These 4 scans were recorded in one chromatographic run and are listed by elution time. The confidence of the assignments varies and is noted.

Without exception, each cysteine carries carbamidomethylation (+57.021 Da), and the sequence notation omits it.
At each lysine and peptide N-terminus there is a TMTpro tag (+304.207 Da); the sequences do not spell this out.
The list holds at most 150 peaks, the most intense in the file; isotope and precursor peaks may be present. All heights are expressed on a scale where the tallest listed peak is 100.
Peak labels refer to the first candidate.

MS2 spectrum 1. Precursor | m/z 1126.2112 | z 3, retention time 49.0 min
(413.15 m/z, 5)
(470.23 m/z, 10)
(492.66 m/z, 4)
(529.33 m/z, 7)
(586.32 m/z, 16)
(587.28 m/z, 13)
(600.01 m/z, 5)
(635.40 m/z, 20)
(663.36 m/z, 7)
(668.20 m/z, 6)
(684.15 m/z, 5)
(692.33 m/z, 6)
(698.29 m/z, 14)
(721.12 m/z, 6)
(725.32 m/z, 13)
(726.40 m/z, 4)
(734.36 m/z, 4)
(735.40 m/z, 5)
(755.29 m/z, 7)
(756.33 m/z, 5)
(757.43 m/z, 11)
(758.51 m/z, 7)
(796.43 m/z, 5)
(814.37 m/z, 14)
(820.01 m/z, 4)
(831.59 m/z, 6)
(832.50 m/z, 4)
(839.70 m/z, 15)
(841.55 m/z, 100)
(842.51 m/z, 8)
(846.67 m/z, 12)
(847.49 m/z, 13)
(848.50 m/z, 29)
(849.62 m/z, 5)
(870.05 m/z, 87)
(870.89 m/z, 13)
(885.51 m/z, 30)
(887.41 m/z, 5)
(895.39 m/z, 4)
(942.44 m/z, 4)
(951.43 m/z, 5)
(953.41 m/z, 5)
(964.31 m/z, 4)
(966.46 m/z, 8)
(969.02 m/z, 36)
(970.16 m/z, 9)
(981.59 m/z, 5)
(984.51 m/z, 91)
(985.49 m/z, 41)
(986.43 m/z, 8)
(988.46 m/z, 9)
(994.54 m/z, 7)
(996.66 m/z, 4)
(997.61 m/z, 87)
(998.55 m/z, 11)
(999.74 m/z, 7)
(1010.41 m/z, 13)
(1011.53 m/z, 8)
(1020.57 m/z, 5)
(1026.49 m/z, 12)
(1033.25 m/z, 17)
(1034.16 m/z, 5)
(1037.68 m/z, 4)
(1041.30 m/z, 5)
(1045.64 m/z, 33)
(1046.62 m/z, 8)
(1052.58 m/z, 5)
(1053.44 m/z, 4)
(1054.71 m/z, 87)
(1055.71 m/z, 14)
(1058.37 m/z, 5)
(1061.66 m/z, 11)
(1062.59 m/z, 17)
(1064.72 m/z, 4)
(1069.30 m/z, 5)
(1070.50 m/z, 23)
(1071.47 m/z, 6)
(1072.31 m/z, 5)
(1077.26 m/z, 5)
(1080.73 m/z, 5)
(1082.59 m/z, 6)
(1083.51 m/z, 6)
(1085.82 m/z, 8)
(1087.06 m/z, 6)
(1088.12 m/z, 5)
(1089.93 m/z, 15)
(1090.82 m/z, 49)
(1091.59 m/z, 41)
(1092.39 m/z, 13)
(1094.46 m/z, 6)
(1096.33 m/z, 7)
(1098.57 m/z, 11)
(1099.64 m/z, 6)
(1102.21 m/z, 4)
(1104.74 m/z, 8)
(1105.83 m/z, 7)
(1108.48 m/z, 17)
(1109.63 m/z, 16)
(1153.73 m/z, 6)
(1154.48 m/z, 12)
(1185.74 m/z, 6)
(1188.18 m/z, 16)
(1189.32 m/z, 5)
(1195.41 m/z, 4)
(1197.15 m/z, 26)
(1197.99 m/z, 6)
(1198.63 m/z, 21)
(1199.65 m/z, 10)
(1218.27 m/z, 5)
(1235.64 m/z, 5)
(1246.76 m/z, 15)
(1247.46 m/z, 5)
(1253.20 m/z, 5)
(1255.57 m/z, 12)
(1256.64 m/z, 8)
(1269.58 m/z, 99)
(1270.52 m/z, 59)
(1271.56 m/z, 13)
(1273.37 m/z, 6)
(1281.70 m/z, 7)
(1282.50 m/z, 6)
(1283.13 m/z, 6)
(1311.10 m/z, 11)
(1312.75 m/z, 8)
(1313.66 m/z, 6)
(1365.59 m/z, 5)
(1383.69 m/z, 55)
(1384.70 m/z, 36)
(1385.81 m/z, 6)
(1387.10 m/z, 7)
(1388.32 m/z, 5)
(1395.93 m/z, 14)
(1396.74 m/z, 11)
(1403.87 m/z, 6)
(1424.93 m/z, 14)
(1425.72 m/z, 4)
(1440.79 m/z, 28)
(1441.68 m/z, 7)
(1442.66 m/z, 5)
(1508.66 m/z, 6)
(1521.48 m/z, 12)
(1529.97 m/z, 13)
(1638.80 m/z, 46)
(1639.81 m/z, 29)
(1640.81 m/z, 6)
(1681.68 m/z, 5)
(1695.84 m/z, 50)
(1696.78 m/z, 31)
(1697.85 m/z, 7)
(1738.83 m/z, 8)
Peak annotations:
529.33  y5
586.32  y6
814.37  y8
984.51  y10
1269.58  y13
635.40  y13²⁺
1681.68  y17
841.55  y17²⁺
1738.83  y18
870.05  y18²⁺
969.02  y20²⁺
997.61  y21²⁺
1033.25  y22²⁺
1061.66  y23²⁺
1089.93  y24²⁺
1154.48  y25²⁺
1246.76  y27²⁺
757.43  b5
885.51  b6
942.44  b7
1070.50  b8
1198.63  b9
1255.57  b10
1312.75  b11
1383.69  b12
1440.79  b13
1638.80  b15
1695.84  b16
848.50  b16²⁺
1054.71  b20²⁺
1197.15  b23²⁺
1424.93  b28²⁺
1529.97  b30²⁺
796.43  y8-H2O
966.46  y10-H2O
988.46  y21-H2O²⁺
1045.64  b20-H2O²⁺
1188.18  b23-H2O²⁺
1395.93  y30²⁺ or b27²⁺
985.49  y10 M+1
1071.47  b8 M+1
1199.65  b9 M+1
1256.64  b10 M+1
1270.52  y13 M+1
1313.66  b11 M+1
1384.70  b12 M+1
1441.68  b13 M+1
1639.81  b15 M+1
1696.78  b16 M+1
Call: GPQGLQGQQGGAGPTGP(ox)P(ox)GEP(ox)GDP(ox)GPMGPIGSR
Estimated confidence: medium
Lower-ranked matches: none close

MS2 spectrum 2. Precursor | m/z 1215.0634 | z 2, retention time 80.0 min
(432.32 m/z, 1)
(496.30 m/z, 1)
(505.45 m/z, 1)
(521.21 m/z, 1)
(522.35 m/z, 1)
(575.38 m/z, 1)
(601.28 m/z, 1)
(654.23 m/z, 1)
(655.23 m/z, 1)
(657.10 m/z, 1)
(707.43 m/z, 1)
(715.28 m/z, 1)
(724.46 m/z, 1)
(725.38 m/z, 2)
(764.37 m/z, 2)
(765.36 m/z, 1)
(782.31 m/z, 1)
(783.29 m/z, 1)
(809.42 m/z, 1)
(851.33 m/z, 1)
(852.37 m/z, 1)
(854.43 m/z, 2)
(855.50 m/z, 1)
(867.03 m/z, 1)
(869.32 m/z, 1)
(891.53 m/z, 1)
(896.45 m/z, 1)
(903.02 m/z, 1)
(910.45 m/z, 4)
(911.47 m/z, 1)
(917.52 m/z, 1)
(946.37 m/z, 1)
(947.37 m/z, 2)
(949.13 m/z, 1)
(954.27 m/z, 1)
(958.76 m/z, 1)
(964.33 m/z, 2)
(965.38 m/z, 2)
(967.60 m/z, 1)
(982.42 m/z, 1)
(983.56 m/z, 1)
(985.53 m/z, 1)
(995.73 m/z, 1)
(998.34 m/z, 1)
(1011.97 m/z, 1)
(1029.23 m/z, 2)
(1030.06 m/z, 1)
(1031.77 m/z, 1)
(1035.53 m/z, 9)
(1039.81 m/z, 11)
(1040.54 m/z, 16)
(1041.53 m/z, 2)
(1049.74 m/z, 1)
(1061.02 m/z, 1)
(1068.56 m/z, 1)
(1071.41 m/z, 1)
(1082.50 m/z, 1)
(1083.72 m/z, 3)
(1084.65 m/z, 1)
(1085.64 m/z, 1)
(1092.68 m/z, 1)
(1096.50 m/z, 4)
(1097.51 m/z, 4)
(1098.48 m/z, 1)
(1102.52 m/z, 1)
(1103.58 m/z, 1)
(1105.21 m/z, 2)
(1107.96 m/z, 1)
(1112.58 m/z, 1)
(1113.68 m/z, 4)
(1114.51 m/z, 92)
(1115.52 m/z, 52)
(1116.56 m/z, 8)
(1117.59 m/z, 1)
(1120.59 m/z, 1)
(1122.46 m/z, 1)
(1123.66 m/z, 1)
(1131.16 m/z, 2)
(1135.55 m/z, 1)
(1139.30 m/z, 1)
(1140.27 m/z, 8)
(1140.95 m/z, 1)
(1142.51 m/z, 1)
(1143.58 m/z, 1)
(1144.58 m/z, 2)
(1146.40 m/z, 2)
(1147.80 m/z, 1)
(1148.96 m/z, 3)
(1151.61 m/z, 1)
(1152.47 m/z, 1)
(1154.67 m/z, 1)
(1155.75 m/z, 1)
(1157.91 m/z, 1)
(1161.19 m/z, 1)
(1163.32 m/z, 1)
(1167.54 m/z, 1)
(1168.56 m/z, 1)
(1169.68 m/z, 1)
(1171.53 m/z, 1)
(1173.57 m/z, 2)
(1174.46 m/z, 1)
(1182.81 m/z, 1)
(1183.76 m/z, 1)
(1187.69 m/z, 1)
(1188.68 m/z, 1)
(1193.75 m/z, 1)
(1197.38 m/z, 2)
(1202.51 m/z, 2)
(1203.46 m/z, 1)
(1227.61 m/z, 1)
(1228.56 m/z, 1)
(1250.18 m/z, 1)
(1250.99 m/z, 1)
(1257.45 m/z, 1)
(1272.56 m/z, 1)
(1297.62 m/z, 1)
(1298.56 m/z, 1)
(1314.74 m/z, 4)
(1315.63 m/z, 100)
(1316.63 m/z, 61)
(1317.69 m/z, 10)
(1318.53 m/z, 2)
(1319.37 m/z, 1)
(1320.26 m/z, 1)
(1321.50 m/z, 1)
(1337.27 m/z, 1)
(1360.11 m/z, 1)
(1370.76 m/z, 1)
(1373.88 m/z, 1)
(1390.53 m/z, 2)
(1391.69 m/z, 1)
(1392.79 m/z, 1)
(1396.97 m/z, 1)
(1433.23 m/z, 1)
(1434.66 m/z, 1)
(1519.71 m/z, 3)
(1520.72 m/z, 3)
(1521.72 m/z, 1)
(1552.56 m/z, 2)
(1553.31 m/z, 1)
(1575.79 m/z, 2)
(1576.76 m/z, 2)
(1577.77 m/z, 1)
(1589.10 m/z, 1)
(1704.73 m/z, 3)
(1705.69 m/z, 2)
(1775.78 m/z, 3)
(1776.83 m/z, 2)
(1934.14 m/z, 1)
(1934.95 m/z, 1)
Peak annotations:
854.43  y8
1114.51  y10
1519.71  y13
910.45  b6
1202.51  b8
1315.63  b9
1575.79  b11
1704.73  b12
1775.78  b13
1096.50  y10-H2O
855.50  y8 M+1
911.47  b6 M+1
1115.52  y10 M+1
1203.46  b8 M+1
1316.63  b9 M+1
1520.72  y13 M+1
1576.76  b11 M+1
1705.69  b12 M+1
1776.83  b13 M+1
Call: DGSCSVEYIPYEAGTYSLN
Estimated confidence: fairly high
Lower-ranked matches: none close
Molecular formula: C100[13C]7H158N22[15N]2O38S; Species: Homo sapiens

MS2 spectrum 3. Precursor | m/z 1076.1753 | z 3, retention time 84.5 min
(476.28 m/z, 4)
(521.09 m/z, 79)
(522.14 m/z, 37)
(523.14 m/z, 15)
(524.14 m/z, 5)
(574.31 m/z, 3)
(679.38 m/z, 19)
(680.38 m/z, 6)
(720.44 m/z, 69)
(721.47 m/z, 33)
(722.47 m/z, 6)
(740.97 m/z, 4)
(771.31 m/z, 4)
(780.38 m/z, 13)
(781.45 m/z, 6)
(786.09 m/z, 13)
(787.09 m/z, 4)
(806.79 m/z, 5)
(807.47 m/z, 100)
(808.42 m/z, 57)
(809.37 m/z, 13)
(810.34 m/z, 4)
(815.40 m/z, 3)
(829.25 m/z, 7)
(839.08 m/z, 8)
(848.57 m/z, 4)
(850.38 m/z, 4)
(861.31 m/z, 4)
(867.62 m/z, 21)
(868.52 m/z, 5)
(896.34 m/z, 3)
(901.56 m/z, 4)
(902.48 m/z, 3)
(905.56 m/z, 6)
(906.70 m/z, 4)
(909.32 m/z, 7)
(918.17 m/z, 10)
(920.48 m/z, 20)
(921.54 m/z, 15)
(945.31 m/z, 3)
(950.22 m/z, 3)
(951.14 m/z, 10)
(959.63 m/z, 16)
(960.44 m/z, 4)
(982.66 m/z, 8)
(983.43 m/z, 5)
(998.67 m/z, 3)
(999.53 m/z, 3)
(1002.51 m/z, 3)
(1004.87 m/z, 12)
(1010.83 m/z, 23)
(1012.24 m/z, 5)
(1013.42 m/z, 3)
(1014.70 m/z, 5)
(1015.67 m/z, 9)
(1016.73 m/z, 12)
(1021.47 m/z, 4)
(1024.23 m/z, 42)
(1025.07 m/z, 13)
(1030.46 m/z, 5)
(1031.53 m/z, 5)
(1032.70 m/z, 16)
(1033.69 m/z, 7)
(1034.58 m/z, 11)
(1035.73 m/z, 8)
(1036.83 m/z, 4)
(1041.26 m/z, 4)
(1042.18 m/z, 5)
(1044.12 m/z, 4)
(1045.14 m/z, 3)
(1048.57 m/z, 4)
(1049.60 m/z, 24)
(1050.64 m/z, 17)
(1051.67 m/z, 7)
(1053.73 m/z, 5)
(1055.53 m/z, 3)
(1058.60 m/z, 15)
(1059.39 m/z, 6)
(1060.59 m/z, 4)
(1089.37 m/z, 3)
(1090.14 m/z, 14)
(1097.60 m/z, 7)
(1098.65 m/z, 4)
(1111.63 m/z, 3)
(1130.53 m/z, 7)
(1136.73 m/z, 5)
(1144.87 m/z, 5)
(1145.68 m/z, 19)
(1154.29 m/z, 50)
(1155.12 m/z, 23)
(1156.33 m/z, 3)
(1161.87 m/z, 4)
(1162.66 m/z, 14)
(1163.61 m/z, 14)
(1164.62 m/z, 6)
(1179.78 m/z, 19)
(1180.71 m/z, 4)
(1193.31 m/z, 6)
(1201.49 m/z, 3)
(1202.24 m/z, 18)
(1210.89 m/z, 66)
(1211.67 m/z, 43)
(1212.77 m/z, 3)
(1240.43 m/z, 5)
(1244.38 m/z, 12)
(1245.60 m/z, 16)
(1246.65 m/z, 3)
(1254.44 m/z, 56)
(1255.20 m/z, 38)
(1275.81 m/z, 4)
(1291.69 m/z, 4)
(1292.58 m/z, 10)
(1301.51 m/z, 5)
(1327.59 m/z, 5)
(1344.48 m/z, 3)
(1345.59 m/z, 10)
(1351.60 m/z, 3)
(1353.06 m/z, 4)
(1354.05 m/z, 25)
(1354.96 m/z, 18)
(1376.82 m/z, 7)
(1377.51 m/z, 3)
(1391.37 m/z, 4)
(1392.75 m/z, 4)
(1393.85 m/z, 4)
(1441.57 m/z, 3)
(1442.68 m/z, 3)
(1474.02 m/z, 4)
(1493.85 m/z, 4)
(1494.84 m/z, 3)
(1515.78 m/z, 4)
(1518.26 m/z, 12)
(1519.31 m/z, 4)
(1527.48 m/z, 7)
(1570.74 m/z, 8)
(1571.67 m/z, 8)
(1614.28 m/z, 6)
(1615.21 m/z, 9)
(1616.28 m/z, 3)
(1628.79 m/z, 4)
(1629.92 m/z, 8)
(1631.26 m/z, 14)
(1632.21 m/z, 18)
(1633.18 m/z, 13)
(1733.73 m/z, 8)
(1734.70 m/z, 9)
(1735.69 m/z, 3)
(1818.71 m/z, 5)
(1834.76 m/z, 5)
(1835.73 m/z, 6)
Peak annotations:
476.28  y4
720.44  y6
807.47  y7
920.48  y8
1049.60  y9
1162.66  y10
1291.69  y11
1392.75  y12
1493.85  y13
679.38  b4
780.38  b5
982.66  b7
1097.60  b8
1327.59  b10
1441.57  b11
1570.74  b12
786.09  b12²⁺
1733.73  b13
1834.76  b14
918.17  b14²⁺
1154.29  b18²⁺
1210.89  b19²⁺
1254.44  b20²⁺
1145.68  y10-NH3
959.63  b15-H2O²⁺
1024.23  b16-H2O²⁺
867.62  b13²⁺ or b6
680.38  b4 M+1
721.47  y6 M+1
781.45  b5 M+1
808.42  y7 M+1
1050.64  y9 M+1
1098.65  b8 M+1
1393.85  y12 M+1
1442.68  b11 M+1
1494.84  y13 M+1
1571.67  b12 M+1
1734.70  b13 M+1
1835.73  b14 M+1
Call: SSTVTSDDN(deam)DNEYTTELELSPFSTIR
Estimated confidence: low
Lower-ranked matches: SSTVTSDDNDN(deam)EYTTELELSPFSTIR [low]
Species: Homo sapiens

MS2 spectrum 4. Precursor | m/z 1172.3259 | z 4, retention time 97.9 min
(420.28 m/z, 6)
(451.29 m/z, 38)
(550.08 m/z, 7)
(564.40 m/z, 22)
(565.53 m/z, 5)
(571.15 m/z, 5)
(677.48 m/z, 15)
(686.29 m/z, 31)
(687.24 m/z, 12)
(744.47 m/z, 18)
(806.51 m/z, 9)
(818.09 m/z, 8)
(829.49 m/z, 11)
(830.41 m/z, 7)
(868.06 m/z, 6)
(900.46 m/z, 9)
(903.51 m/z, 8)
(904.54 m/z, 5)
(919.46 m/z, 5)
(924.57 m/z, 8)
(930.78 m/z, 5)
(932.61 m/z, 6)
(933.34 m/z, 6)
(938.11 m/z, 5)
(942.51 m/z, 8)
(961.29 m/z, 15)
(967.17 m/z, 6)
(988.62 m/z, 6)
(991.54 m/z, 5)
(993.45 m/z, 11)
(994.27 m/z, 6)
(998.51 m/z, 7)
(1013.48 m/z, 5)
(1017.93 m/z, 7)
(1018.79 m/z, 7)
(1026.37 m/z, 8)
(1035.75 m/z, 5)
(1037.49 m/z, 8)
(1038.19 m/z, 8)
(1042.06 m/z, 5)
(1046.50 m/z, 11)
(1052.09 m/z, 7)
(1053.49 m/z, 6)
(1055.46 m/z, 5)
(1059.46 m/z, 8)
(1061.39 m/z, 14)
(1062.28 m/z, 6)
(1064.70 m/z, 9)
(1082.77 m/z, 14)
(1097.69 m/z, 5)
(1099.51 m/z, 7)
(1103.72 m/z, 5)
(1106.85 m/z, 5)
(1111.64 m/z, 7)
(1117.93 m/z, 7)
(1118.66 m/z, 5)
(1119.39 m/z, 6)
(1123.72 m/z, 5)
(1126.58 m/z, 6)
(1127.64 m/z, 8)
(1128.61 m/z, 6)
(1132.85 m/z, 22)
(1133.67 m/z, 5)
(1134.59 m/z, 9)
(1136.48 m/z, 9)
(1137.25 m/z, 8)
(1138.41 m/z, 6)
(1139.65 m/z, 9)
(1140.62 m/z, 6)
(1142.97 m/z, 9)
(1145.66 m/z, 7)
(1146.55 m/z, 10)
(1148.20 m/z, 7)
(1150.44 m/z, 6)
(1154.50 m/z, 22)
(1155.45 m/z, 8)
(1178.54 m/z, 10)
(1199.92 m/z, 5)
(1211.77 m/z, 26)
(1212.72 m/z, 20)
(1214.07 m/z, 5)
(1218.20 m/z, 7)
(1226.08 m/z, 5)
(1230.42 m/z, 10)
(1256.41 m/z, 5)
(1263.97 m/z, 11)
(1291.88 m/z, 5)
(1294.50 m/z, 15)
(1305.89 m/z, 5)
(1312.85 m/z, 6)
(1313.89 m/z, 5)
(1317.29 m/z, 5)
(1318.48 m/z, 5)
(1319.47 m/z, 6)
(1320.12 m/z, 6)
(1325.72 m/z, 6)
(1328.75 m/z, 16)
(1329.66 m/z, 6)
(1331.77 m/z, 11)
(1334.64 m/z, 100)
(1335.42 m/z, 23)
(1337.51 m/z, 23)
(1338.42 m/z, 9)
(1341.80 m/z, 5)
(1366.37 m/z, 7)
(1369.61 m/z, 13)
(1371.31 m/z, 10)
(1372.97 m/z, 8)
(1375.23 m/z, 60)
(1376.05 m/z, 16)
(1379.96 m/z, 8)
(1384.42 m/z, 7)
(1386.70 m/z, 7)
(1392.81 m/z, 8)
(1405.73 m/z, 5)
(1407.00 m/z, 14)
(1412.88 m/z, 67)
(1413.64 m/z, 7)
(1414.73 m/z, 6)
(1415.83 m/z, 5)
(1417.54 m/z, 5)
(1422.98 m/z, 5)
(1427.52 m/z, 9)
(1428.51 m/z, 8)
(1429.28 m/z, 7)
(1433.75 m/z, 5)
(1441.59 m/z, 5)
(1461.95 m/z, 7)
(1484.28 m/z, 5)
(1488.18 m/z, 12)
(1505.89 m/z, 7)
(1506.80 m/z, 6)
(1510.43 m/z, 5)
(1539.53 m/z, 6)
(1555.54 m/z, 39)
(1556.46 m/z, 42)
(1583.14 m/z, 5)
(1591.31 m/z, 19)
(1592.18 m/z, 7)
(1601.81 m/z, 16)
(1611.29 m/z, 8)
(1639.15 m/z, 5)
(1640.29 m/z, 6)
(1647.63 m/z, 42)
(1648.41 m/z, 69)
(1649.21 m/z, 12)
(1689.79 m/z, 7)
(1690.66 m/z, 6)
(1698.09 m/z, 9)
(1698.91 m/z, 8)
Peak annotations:
451.29  y1
564.40  y2
677.48  y3
806.51  y4
919.46  y5
1291.88  y8
1392.81  y9
1132.85  y17²⁺
903.51  b5
1211.77  b17²⁺
1555.54  b23²⁺
1647.63  b25²⁺
1698.09  b26²⁺
565.53  y2 M+1
904.54  b5 M+1
Call: EEQLVSFDSHEEWNQMQSQEDEVAITEQDLELIK at M+1
Estimated confidence: low
Lower-ranked matches: EEQLVSFDSHEEWN(deam)QMQSQEDEVAITEQDLELIK [very low]; EEQLVSFDSHEEWNQ(deam)MQSQEDEVAITEQDLELIK [very low]
Species: Homo sapiens

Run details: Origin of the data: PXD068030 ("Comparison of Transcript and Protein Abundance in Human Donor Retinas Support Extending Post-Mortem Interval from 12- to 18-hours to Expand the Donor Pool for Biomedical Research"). Sampled organism(s): Homo sapiens. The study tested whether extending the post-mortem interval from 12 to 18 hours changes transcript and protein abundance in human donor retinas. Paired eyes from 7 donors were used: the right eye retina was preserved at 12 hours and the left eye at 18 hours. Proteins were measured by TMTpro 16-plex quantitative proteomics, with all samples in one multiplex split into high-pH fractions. The digest was prepared with trypsin. MS/MS on Orbitrap Eclipse, fragmentation by CID. Fragment tolerance: 0.5 m/z.